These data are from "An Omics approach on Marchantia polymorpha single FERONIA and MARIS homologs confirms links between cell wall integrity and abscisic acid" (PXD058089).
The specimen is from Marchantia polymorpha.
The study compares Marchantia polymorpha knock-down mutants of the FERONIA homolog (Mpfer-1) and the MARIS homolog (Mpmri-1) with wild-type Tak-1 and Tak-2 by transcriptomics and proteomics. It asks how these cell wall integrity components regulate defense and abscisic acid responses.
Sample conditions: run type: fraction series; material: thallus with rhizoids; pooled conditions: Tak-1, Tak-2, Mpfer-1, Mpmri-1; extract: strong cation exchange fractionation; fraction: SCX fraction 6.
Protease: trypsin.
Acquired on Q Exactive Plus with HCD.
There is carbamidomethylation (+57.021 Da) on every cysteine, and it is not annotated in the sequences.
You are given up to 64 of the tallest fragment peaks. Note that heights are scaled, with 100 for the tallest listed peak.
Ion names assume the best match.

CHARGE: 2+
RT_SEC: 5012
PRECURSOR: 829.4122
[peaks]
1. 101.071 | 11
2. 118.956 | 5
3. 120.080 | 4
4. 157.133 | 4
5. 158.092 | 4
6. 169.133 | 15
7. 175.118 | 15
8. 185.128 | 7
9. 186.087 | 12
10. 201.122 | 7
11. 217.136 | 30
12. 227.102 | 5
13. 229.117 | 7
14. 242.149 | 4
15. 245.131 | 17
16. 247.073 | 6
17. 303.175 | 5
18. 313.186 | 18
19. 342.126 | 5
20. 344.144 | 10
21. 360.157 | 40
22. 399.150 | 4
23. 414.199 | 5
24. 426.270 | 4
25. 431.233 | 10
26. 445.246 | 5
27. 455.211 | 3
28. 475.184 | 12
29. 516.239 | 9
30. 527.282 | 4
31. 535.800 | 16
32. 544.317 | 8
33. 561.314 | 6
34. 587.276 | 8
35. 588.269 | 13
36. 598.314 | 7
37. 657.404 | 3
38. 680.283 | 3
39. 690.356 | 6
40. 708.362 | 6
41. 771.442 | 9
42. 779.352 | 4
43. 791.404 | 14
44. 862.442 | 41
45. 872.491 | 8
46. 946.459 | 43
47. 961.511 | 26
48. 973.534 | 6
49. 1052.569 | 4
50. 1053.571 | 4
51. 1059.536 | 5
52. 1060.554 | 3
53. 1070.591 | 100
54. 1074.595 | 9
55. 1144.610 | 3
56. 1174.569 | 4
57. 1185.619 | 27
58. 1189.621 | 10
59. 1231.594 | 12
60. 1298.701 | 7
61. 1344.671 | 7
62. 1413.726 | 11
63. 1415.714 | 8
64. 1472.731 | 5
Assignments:
158.092: a2
175.118: y1
186.087: b2
342.126: internal PED
399.150: internal GPED
455.211: internal PEDL
561.314: y5
680.283: b7-NH3
690.356: y6
708.362: y13²⁺
779.352: b8-NH3
791.404: y7
862.442: y8
961.511: y9
1074.595: y10
1189.621: y11
1415.714: y13
1472.731: y14
Candidate sequences:
#1 NAGPEDLVATEAMLAR [confident, 99%]
Mods: none
Calculated monoisotopic mass: 1656.8141 Da
Error: -2.6 ppm
Share of listed intensity explained: 25%
Backbone bonds with an ion: 10 of 15
Neutral mass: 1656.810 Da
Probable co-eluting peptide: LMDLDPTTNLLQQR/2 at m/z 829.43, with b2 245.131, y2 303.175, b3 360.157, y3 431.233, y4 544.317, b5 588.269, y5 657.404, y6 771.442, y7 872.491, y8 973.534, y9 1070.591, y10 1185.619, y11 1298.701, y12 1413.726